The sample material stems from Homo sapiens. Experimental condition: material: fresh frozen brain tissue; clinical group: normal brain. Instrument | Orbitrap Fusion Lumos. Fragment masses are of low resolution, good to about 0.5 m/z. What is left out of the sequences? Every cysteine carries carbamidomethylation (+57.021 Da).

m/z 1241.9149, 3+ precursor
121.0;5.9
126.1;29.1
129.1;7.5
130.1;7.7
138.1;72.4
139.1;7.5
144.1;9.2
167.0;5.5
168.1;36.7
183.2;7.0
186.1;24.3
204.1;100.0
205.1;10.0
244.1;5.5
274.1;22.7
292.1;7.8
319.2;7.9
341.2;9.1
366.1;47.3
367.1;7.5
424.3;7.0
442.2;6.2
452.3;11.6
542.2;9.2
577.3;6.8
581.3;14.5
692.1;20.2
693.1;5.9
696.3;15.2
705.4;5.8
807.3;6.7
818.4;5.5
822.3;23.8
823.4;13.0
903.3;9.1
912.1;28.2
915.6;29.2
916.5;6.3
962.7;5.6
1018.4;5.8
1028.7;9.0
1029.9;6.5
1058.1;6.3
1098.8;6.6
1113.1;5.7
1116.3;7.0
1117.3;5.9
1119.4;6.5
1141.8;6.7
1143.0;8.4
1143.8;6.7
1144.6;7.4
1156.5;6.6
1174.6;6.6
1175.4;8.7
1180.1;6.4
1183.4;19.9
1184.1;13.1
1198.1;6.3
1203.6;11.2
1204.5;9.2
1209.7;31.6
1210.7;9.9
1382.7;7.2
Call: VTNHEDGS[Phospho]PVNEPNETTPLTEPEKLPLKEEDGK [90%]
PTMs: phosphorylation on S8
Calculated mass: 3722.7200 Da
Mass error: +0.8 ppm
Protein match: Neural cell adhesion molecule 2 (NCAM2, O15394)
Location: 779-811
Organism: Homo sapiens
Measured neutral mass: 3722.723 Da
Order not shown by the fragments: V1-T2, N3-H4, G7-V10, N11-E12, P13-T16, P18-E21, P22-E23, G32-K33
Peak labels:
204.1 → y2 +GK
319.2 → y3 +D
577.3 → y5 +EE
705.4 → y6 +K
818.4 → y7 +L
915.6 → y8 +P
1028.7 → y9 +L
1156.5 → y10 +K
1382.7 → y12 +PE
692.1 → y12 2+
912.1 → y16 2+
962.7 → y17 2+ +T
1183.4 → y21 2+
1175.4 → y31 3+
452.3 → b4
581.3 → b5 +E
696.3 → b6 +D
1116.3 → b10
129.1 → y1-H2O
130.1 → y1-NH3
186.1 → y2-H2O
183.2 → b2-H2O
822.3 → b8-H3PO4
1018.4 → b10-H3PO4
1058.1 → b20-H3PO4 2+
1141.8 → b31-H3PO4 3+
424.3 → a4
1209.7 → parent-H3PO4 3+
823.4 → b8-H3PO4 iso1
916.5 → y8 iso1
1029.9 → y9 iso1
1117.3 → b10 iso1